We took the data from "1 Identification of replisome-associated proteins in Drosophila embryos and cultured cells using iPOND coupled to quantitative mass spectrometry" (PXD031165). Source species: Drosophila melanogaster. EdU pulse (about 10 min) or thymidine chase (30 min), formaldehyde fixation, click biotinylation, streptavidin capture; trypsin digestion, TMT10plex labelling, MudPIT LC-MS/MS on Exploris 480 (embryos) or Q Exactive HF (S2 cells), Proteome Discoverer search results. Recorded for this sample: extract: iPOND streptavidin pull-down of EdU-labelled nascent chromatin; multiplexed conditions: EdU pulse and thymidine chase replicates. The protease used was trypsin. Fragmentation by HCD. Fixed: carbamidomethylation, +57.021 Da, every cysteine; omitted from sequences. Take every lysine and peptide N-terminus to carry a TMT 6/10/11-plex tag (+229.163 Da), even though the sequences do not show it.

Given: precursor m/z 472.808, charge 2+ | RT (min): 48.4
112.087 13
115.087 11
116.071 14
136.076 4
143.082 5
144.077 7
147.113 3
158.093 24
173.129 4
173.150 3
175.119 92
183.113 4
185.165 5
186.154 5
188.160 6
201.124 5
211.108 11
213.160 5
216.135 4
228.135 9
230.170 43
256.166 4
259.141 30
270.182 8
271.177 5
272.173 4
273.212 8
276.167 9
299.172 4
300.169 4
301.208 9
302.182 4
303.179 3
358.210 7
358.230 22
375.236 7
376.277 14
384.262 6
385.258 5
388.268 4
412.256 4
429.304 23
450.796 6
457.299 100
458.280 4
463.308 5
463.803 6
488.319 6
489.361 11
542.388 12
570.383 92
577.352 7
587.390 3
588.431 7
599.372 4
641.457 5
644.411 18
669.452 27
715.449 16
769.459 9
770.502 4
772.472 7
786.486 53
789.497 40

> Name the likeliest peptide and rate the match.
AGVIVTR (confidence 99%)

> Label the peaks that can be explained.
imm. R-NH3	112.087
y1-NH3	158.093
int. VT-CO	173.129
y1	175.119
int. VT-H2O	183.113
int. VI-CO	185.165
int. VT	201.124
int. VI	213.160
tag ion	230.170
y2-NH3	259.141
int. GVI	270.182
a1	273.212
y2	276.167
b1	301.208
y3-NH3	358.210
b2	358.230
y3	375.236
a3	429.304
b3	457.299
precursor-H2O^2	463.803
y4	488.319
a4	542.388
b4	570.383
y5	587.390
a5	641.457
y6	644.411
b5	669.452
b6	770.502

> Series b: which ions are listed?
b1, b2, b3, b4, b5 and b6.

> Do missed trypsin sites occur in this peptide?
No, none.

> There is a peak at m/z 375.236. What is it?
The ion y3 accounts for m/z 375.236: the last 3 residues (VTR), charge 1+.